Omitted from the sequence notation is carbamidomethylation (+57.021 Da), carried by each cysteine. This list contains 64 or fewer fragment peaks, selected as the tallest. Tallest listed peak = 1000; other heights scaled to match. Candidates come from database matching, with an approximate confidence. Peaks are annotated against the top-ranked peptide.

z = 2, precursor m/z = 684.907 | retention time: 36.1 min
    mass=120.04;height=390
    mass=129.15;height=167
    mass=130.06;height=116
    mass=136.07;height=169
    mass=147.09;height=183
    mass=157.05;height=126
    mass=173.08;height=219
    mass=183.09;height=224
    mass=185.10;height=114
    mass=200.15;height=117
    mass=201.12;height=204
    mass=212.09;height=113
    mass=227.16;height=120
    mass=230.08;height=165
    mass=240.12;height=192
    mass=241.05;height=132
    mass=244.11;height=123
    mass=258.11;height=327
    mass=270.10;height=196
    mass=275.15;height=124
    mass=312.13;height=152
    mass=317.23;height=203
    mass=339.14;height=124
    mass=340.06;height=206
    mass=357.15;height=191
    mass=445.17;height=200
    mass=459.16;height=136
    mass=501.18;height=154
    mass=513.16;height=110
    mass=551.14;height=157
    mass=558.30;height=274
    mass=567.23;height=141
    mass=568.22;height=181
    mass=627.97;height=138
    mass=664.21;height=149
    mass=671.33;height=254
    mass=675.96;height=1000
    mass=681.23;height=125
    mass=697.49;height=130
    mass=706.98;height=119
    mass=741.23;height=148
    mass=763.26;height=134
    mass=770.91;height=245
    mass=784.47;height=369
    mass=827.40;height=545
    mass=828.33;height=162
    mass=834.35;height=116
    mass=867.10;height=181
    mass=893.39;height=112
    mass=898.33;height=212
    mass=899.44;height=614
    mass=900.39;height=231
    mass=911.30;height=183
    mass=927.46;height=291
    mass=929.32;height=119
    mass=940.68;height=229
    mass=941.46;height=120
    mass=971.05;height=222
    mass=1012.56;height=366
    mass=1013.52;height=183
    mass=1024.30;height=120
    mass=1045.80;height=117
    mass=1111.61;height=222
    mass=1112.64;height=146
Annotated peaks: 147.09 [y1 +K]; 317.23 [y3 +GL]; 445.17 [y4 +Q]; 558.30 [y5 +L]; 671.33 [y6 +L]; 784.47 [y7 +L]; 899.44 [y8 +D]; 1012.56 [y9 +L]; 1111.61 [y10 +V]; 258.11 [b2 +QE]; 357.15 [b3 +V]; 240.12 [b2-H2O]; 339.14 [b3-H2O]; 340.06 [b3-NH3]; 567.23 [b5-H2O]; 568.22 [b5-NH3]; 681.23 [b6-NH3]; 230.08 [a2]; 675.96 [prec-H2O^2]; 900.39 [y8 iso1]; 1013.52 [y9 iso1]; 1112.64 [y10 iso1]
Rank 1: QEVLDLLLQGLK (prob. 0.99)
Theoretical neutral mass: 1367.8024 Da
Explained intensity: 45%
Source protein: glutamine--fructose-6-phosphate transaminase (isomerizing) (Gfat2, Q9VAW3)
Protein positions: 17-28
Taxon: Drosophila melanogaster

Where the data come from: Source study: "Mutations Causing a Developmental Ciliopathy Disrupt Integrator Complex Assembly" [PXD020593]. Species listed for the study: Drosophila melanogaster and Homo sapiens. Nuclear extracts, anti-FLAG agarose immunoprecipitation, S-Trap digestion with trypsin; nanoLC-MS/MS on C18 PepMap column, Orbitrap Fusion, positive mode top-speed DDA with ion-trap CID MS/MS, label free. The peptides come from proteins digested with trypsin. Source instrument: Orbitrap Fusion. Fragment m/z values are accurate only to about 0.5.